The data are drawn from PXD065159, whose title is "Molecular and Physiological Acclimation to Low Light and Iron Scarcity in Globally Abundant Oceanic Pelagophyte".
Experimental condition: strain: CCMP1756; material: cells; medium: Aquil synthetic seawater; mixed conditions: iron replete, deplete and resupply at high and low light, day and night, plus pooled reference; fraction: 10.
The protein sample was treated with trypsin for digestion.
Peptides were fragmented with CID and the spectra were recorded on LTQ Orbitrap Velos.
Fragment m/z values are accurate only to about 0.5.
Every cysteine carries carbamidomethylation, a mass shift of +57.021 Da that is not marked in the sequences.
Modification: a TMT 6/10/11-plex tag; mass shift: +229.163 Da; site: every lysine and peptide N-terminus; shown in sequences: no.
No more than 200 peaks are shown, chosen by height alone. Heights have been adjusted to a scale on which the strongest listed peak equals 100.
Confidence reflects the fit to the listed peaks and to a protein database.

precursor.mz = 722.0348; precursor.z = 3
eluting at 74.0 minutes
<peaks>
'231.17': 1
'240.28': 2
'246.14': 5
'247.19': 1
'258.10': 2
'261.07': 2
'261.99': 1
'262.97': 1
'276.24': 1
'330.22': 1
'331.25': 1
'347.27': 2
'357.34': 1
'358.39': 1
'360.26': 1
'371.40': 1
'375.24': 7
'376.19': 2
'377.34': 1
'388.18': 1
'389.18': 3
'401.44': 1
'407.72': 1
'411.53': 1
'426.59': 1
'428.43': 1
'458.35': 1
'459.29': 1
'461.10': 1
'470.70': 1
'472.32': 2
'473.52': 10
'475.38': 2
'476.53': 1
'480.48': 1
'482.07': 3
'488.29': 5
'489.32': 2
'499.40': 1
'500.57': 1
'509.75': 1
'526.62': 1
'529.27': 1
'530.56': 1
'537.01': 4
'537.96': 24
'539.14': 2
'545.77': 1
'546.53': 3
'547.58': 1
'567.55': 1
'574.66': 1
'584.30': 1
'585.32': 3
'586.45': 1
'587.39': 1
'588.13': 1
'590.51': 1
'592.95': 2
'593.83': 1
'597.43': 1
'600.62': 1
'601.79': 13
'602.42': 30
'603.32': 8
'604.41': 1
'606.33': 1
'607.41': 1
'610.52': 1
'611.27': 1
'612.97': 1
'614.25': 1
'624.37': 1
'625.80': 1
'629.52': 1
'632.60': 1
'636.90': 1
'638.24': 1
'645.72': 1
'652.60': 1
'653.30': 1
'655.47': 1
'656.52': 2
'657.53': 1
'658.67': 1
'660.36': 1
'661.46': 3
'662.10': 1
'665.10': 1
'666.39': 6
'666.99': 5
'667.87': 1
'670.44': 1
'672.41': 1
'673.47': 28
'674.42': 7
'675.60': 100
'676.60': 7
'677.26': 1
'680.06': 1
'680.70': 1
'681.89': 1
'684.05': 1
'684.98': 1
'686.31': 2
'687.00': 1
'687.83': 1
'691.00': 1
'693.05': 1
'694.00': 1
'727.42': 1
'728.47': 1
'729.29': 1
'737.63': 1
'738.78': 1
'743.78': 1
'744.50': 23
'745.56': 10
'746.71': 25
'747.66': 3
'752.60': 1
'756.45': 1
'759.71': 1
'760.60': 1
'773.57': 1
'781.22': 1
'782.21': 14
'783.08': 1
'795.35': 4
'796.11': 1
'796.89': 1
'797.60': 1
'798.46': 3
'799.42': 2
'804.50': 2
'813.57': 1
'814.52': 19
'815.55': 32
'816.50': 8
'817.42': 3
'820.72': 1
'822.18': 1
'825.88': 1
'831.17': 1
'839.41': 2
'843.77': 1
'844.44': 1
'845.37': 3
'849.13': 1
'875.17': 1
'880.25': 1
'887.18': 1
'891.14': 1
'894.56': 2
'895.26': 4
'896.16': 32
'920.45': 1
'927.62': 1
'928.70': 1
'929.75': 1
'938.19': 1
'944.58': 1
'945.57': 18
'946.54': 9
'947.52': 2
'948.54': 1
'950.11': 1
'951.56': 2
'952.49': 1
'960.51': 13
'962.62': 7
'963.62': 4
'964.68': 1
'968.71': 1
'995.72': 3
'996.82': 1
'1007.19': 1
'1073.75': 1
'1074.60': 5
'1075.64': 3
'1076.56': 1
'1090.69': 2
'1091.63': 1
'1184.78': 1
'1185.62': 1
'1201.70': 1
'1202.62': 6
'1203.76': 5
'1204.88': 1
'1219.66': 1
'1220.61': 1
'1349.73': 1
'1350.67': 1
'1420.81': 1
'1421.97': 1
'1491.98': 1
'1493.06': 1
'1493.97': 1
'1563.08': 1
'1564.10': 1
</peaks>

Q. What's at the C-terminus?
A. Residue: arginine (R).

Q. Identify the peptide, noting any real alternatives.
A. ELNDLMEQFAAANLEAR
ID confidence: 0.99

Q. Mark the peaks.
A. 246.14 y2 | 375.24 y3 | 376.19 y3+i | 472.32 b2 | 473.52 b6²⁺ or y9-NH3²⁺ | 482.07 y9²⁺ | 488.29 y4 | 489.32 y4+i | 537.01 y10-H2O²⁺ | 537.96 b7²⁺ | 585.32 y5-NH3 | 592.95 b8-H2O²⁺ | 602.42 y5 | 603.32 y5+i | 666.39 b9-H2O²⁺ | 673.47 y6 | 674.42 y6+i | 675.60 b9²⁺ | 744.50 y7 | 745.56 y7+i | 746.71 b11²⁺ | 782.21 b12²⁺ | 798.46 y8-NH3 | 799.42 y8-NH3+i | 814.52 b5 | 815.55 y8 | 816.50 y8+i | 945.57 b6 | 946.54 b6+i | 962.62 y9 | 963.62 y9+i | 995.72 b16²⁺ | 1074.60 b7 | 1075.64 b7+i | 1090.69 y10 | 1091.63 y10+i | 1202.62 b8 | 1203.76 b8+i

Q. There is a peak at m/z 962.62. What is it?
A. m/z: 962.62 | Ion: y9 | Description: the last 9 residues (FAAANLEAR), charge 1+

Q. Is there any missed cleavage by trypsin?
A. None were missed.

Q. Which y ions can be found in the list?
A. y2, y3, y4, y5, y6, y7, y8, y9 and y10.

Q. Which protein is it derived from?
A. Uncharacterized protein (PCAL00307_LOCUS19309, A0A7S4A556), residues 129 to 145.